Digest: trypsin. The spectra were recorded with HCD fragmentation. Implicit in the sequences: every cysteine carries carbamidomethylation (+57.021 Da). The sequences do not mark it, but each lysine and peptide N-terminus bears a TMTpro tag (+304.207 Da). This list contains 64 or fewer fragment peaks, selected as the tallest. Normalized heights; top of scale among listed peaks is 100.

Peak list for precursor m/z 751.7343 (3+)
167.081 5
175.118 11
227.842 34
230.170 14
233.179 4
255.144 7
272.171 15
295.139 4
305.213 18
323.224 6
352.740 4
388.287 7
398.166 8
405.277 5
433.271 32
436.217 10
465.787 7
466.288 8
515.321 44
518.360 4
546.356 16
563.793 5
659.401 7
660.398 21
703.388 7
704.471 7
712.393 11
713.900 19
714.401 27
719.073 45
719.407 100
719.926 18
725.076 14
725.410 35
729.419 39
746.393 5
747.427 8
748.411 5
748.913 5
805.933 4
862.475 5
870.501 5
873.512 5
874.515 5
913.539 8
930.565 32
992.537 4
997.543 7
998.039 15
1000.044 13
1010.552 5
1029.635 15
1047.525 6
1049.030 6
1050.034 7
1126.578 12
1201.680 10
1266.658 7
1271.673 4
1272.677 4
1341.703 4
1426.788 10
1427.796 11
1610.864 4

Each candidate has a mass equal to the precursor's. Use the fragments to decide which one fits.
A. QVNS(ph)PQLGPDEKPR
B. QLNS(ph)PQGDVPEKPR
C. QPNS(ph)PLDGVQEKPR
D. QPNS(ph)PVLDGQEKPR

B: QLNS(ph)PQGDVPEKPR. Matched b and y ions by option: 5 for A, 14 for B, 5 for C and 5 for D.

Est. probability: 0.99
Identified fragments: 175.12 -> y_1 +R, 272.17 -> y_2 +P, 704.47 -> y_3 +K, 352.74 -> y_3^2, 930.57 -> y_5 +PE, 465.79 -> y_5^2, 1029.64 -> y_6 +V, 515.32 -> y_6^2, 1201.68 -> y_8 +GD, 1426.79 -> y_10 +PQ, 713.90 -> y_10^2, 433.27 -> b_1 +Q, 546.36 -> b_2 +L, 660.40 -> b_3 +N, 255.14 -> y_2-NH3, 913.54 -> y_5-NH3, 748.41 -> y_11-H3PO4^2, 729.42 -> b_4-H3PO4, 1126.58 -> b_8-H3PO4, 405.28 -> a_1, 518.36 -> a_2, 719.07 -> parent-H3PO4^3, 398.17 -> int PQGD, 659.40 -> int PEK, 305.21 -> whole tag, 466.29 -> y_5^2 M+1, 714.40 -> y_10^2 M+1, 719.41 -> parent-H3PO4^3 M+1, 748.91 -> y_11-H3PO4^2 M+1, 1427.80 -> y_10 M+1